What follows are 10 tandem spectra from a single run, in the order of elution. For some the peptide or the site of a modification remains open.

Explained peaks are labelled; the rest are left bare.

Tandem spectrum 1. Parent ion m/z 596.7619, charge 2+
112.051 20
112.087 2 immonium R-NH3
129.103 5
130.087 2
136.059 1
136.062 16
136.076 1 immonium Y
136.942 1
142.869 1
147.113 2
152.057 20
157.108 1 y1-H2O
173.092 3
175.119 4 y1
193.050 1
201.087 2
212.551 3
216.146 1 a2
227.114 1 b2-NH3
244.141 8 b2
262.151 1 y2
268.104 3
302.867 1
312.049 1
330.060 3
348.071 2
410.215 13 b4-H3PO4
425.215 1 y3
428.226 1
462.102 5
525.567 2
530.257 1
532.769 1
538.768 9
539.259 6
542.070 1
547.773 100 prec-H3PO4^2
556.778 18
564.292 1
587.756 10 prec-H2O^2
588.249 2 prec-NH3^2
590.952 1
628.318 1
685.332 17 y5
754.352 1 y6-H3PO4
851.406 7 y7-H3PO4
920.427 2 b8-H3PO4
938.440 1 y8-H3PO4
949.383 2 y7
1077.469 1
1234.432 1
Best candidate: RSPS[Phospho]PYYSR
Conf.: 99%
Could also be: n/a
Monoisotopic mass: 1191.5074 Da; Bond coverage: 5 of 8; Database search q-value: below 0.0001

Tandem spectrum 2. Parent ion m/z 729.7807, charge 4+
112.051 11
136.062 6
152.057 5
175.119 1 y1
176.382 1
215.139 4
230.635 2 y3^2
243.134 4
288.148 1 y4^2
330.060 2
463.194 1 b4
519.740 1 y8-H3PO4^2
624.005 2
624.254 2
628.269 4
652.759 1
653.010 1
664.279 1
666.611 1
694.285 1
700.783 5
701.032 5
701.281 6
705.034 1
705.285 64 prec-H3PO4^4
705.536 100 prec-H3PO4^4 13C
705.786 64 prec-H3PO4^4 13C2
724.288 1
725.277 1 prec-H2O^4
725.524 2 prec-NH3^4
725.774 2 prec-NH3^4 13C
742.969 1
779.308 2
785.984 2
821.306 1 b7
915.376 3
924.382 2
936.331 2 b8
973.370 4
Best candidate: [Gln->pyro-Glu]-QVDHENDDADREDEEHS[Phospho]QEDRER
Conf.: 90%
Could also be: n/a
Monoisotopic mass: 2915.0864 Da; Bond coverage: 6 of 22; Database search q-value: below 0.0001; Protein match: DmX-like protein 2 (DMXL2, Q8TDJ6)

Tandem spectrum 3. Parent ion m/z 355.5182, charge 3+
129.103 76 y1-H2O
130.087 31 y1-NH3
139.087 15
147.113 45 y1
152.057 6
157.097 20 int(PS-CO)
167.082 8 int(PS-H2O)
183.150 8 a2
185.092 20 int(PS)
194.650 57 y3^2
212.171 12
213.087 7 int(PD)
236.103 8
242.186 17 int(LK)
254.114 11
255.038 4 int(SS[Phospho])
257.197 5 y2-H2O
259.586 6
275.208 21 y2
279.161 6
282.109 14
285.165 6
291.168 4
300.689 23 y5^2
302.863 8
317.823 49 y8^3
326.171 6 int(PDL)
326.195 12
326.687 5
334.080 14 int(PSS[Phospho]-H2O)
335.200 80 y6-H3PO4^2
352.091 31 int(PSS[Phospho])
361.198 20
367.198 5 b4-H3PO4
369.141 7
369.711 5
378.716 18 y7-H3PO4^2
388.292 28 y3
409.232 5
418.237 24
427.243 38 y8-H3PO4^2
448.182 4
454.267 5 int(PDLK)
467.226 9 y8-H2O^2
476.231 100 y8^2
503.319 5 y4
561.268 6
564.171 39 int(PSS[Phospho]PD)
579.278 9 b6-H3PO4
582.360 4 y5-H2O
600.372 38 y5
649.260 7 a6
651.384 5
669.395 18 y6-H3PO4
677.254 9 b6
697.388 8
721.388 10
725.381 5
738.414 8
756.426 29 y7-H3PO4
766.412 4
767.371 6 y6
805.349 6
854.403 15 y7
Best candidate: IPSS[Phospho]PDLKK
Conf.: 99%
Could also be: n/a
Monoisotopic mass: 1063.5315 Da; Bond coverage: 8 of 8; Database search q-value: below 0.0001; Protein match: Potassium voltage-gated channel subfamily A member 2 (KCNA2, P16389)

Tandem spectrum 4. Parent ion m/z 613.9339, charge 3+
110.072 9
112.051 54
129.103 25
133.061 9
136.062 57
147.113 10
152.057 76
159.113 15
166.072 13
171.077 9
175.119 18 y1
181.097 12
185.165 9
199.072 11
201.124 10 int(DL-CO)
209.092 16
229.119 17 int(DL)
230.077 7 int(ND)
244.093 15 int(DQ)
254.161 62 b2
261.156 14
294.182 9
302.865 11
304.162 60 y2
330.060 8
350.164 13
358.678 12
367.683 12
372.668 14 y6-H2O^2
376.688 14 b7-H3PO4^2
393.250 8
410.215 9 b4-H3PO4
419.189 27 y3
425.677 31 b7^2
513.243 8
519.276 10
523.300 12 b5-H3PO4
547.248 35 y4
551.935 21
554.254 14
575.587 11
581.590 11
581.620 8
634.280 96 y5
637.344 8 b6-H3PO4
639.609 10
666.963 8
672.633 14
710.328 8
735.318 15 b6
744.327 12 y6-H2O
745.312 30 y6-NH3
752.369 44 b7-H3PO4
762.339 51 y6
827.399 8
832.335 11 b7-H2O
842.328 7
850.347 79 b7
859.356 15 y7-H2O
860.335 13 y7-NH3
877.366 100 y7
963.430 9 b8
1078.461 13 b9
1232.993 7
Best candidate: RPSS[Phospho]LNDLDQSQDER
Conf.: 50%
Could also be: RPS[Phospho]SLNDLDQSQDER (confidence 50%)
Protein match: Janus kinase and microtubule-interacting protein 3 (JAKMIP3, Q5VZ66)

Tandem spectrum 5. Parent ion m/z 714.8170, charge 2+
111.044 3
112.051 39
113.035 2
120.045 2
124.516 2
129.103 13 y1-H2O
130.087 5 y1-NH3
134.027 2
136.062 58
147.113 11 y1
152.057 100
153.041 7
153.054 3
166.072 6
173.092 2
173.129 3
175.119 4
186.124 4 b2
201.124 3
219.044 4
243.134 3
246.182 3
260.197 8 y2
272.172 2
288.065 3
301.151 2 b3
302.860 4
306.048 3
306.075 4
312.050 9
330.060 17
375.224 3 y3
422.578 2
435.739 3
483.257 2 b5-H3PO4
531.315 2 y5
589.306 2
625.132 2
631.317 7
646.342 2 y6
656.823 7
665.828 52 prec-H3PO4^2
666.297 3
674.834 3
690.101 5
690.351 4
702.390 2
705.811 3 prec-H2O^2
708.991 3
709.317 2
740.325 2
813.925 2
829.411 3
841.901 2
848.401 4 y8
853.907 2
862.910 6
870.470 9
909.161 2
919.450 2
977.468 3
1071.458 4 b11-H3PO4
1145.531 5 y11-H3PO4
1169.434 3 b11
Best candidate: GKDS[Phospho]LSDDGVDLK
Conf.: 98%
Could also be: n/a
Monoisotopic mass: 1427.6181 Da; Bond coverage: 8 of 12; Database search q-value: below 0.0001; Protein match: Tyrosine-protein kinase Lyn (LYN, P07948)

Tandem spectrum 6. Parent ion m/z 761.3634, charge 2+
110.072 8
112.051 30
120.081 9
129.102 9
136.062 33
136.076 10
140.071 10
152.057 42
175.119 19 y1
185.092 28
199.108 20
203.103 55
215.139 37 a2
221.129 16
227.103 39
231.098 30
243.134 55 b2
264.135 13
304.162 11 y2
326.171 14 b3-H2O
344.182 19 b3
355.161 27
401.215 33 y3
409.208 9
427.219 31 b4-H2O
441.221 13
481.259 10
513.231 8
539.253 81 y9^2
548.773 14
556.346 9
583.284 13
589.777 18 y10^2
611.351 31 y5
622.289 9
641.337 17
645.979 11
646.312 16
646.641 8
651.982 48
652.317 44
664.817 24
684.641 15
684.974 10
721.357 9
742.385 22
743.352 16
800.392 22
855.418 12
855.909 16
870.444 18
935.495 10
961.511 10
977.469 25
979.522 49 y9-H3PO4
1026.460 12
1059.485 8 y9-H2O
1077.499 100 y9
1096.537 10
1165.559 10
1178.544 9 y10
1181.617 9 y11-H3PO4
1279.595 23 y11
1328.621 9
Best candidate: LETTPTTS[Phospho]PLPER
Conf.: 80%
Could also be: LETTPTT[Phospho]SPLPER (confidence 15%)
Protein match: Leucine-rich repeat-containing protein 7 (LRRC7, Q96NW7)

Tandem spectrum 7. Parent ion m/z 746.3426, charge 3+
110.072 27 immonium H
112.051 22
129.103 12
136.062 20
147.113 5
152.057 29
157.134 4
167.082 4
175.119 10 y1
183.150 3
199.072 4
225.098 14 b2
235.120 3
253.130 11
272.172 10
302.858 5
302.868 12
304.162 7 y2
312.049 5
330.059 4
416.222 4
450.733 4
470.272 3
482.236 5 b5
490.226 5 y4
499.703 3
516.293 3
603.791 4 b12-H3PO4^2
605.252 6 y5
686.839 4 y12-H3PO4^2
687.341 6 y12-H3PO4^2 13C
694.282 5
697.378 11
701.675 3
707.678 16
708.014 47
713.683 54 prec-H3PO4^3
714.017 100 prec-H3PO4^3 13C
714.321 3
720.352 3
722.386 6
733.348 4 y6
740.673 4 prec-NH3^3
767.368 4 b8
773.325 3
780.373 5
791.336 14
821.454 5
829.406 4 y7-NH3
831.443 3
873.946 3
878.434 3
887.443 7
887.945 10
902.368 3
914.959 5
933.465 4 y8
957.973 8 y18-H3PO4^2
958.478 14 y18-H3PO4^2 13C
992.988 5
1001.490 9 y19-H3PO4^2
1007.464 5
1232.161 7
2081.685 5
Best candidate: HSSGIVADLS[Phospho]EQSLKDGEER
Conf.: 98%
Could also be: n/a
Monoisotopic mass: 2236.0009 Da; Bond coverage: 9 of 19; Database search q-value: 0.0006; Protein match: Protein phosphatase 1 regulatory subunit 7 (PPP1R7, Q15435)

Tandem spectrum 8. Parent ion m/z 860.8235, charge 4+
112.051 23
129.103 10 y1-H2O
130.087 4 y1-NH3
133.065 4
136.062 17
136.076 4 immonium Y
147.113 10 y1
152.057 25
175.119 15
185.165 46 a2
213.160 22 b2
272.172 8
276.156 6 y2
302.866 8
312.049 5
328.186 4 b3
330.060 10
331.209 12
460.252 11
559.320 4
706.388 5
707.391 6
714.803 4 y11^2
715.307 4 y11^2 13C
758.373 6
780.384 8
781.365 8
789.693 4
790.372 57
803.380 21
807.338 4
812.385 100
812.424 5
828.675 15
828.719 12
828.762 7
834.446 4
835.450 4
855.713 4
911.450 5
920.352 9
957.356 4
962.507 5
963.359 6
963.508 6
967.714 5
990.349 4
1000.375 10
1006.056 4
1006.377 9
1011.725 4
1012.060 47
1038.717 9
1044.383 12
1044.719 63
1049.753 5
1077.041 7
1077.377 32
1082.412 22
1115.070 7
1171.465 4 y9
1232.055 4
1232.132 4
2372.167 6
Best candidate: VLDEEGS[Phospho]EREFDEDS[Phospho]DEKEEEEDTYEK
Conf.: 60%
Could also be: n/a

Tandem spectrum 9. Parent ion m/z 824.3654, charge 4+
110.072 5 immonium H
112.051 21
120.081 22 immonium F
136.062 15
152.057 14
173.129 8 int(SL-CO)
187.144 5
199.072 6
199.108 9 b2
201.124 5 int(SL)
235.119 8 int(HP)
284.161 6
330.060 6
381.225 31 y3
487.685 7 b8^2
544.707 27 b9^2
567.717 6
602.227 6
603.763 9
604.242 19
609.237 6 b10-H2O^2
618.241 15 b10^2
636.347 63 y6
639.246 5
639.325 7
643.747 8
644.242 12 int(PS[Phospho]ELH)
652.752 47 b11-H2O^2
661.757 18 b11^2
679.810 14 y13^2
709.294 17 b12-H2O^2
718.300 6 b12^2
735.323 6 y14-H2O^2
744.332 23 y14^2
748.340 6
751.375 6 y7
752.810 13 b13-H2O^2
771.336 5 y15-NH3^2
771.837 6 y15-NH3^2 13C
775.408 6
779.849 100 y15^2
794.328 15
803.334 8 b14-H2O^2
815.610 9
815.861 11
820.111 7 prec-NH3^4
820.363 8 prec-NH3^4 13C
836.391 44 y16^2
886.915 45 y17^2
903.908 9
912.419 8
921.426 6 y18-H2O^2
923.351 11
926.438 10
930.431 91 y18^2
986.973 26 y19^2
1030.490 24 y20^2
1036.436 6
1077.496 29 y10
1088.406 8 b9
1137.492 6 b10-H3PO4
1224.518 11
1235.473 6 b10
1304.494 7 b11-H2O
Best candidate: TPS[Phospho]ELHNDNFSLSTIAEGSHPNDDPSAPHK
Conf.: 60%
Could also be: T[Phospho]PSELHNDNFSLSTIAEGSHPNDDPSAPHK (confidence 40%)

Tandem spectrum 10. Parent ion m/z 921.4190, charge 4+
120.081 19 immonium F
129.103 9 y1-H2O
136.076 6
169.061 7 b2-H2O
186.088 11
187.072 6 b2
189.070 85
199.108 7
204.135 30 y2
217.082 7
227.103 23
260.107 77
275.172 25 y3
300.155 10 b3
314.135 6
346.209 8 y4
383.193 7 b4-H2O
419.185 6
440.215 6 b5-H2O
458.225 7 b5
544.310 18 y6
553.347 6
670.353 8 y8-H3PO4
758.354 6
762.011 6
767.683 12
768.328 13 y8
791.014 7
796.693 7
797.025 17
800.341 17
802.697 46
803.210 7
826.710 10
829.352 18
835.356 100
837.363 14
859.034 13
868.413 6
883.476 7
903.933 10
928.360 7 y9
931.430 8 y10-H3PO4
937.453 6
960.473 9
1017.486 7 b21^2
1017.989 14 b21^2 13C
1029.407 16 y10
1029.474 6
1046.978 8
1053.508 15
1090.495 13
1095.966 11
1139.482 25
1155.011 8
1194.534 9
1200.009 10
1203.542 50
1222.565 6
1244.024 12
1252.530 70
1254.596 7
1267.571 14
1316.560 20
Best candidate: EGITGPPADSSKPIGPDDAIDALSSDFTC[Carbamidomethyl]GS[Phospho]PTAAGK
Conf.: 90%
Could also be: n/a
Monoisotopic mass: 3681.6393 Da; Bond coverage: 11 of 36; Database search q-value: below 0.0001; Protein match: Calpastatin (CAST, P20810)

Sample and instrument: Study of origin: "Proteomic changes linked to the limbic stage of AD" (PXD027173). The sample analysed here came from Homo sapiens. Conditions of this sample: material: brain tissue, entorhinal cortex; clinical group: Alzheimer's disease (Braak stage III-IV); extract: Fe(III)-IMAC phosphopeptide enrichment. The proteins had been digested by trypsin. Instrument used: Q Exactive HF. Fragmentation used: HCD.